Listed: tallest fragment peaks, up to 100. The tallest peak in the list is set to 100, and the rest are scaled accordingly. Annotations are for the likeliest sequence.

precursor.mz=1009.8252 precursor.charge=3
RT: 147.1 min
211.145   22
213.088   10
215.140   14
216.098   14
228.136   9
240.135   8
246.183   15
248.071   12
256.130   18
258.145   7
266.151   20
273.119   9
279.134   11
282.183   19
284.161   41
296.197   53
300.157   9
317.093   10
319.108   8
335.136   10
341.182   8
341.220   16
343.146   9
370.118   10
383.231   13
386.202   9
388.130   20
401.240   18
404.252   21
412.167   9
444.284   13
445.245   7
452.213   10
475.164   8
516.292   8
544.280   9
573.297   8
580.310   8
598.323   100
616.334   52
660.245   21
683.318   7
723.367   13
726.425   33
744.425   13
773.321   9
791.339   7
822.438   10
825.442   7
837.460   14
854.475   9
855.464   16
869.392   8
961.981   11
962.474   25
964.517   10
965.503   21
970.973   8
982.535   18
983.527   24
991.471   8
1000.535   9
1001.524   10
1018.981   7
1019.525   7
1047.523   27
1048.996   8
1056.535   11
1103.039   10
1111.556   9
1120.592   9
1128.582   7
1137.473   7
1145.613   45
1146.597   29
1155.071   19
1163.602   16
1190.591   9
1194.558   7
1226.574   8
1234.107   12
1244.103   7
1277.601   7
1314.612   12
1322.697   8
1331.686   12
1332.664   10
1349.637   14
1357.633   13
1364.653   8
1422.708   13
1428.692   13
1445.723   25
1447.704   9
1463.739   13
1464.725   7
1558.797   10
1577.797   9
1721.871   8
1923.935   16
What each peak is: nothing assigned
Ranked matches: unknown
Precursor neutral mass: 3026.454 Da

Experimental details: Proteins were proteolysed with trypsin. Mass spectrometer Q Exactive HF, fragmentation HCD.